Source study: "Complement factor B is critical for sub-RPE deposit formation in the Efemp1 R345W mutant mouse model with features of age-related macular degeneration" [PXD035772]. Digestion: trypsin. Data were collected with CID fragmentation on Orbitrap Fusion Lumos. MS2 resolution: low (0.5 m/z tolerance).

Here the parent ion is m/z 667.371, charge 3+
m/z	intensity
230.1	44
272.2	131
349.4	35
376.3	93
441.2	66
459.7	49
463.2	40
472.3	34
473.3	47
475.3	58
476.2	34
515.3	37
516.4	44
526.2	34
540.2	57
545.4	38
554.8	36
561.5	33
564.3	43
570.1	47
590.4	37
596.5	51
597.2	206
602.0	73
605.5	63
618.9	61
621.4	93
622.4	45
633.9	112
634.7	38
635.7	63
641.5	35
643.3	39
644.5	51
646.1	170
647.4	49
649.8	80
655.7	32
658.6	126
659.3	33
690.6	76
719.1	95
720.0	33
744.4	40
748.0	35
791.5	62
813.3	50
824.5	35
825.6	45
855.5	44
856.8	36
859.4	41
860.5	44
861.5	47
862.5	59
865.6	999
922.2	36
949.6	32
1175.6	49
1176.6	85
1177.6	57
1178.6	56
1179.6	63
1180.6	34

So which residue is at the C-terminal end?
Lysine, symbol K.

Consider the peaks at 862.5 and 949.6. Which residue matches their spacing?
Measured gap 87.1 versus residue mass 87.0: a match to serine (S).

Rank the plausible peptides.
(+229.16)-DGASHLIQSAGLGGMK(+229.16)
Confidence: firm, 99%

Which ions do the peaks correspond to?
- b10-NH3(2+), 597.2
- b11(2+), 633.9
- b13(2+), 719.1
- y4, 621.4
- y1, 376.3
- b12(2+), 690.6
- b10(2+), 605.5
- y6, 791.5
- y7, 862.5
- b3, 473.3
- y4 isotope, 622.4
- y3, 564.3
- y8, 949.6